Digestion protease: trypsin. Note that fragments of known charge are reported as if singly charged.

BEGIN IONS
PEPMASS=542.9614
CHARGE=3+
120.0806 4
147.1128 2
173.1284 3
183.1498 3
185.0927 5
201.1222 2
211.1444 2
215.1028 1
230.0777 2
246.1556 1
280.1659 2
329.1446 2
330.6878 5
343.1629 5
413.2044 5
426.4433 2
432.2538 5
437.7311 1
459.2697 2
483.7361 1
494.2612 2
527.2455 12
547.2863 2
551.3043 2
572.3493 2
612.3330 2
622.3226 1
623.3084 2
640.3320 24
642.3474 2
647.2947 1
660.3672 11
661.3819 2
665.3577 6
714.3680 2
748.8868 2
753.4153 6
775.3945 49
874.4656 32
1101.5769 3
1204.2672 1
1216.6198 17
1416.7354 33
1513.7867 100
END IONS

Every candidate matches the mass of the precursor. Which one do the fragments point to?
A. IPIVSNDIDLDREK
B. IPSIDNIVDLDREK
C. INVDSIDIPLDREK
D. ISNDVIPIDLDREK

Answer: B (IPSIDNIVDLDREK). Matched b and y ions: 9 for A, 16 for B, 7 for C and 9 for D.

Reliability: 99%
Explained peaks: 147.1128 -> y1 +K, 432.2538 -> y3 +RE, 547.2863 -> y4 +D, 660.3672 -> y5 +L, 330.6878 -> y5^2, 775.3945 -> y6 +D, 874.4656 -> y7 +V, 437.7311 -> y7^2, 551.3043 -> y9^2 +NI, 1216.6198 -> y10 +D, 665.3577 -> y11^2 +I, 1416.7354 -> y12 +S, 1513.7867 -> y13 +P, 211.1444 -> b2 +IP, 640.3320 -> b6, 753.4153 -> b7 +I, 748.8868 -> y13-NH3^2, 280.1659 -> b3-H2O, 622.3226 -> b6-H2O, 623.3084 -> b6-NH3, 183.1498 -> a2, 612.3330 -> a6, 173.1284 -> internal SI-CO, 185.0927 -> internal PS, 201.1222 -> internal SI, 215.1028 -> internal VD, 230.0777 -> internal DN, 343.1629 -> internal IDN, 413.2044 -> internal PSID, 527.2455 -> internal PSIDN